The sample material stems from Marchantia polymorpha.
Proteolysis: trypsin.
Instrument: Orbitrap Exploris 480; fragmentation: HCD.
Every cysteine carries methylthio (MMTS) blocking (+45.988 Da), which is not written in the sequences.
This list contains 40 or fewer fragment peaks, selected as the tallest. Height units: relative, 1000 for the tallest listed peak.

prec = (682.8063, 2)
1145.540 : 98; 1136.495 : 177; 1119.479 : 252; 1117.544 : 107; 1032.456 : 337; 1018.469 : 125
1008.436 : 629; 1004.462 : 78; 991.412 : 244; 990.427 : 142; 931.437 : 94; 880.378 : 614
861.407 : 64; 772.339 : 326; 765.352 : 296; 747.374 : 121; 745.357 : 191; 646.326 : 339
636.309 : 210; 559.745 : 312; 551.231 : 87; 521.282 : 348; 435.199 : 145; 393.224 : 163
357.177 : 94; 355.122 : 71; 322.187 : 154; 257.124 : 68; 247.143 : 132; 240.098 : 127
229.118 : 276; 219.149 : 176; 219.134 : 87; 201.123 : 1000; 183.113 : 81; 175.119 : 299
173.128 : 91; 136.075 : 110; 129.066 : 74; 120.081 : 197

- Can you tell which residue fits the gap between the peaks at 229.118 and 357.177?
  Peak-to-peak difference 128.059; matches glutamine (Q), residue mass 128.059.

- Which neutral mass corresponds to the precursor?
  (m/z − 1.00728) × 2 = 1363.598 Da.

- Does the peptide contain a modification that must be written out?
  No, none.

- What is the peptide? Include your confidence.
  DLQQDEDQAFR
Confidence: 99%
Runners-up: none

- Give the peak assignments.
  imm. F 120.081, y(1)+ 175.119, a(2)+ 201.123, b(2)+ 229.118, internal QQ 257.124, y(2)+ 322.187, b(3)+ 357.177, y(3)+ 393.224, y(4)+ 521.282, y(9)-H2O++ 559.745, y(5)+ 636.309, y(6)+ 765.352, y(7)+ 880.378, y(8)-H2O+ 990.427, y(8)-NH3+ 991.412, y(8)+ 1008.436, y(9)+ 1136.495

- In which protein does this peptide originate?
  Small ribosomal subunit protein eS1 (AXG93_4666s1090, A0A176W283), residues 72 to 82; it is shared, with other genes numbering 1.

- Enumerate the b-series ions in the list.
  b2 and b3.

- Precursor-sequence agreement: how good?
  Calculated m/z: 682.8075; error: -1.7 ppm.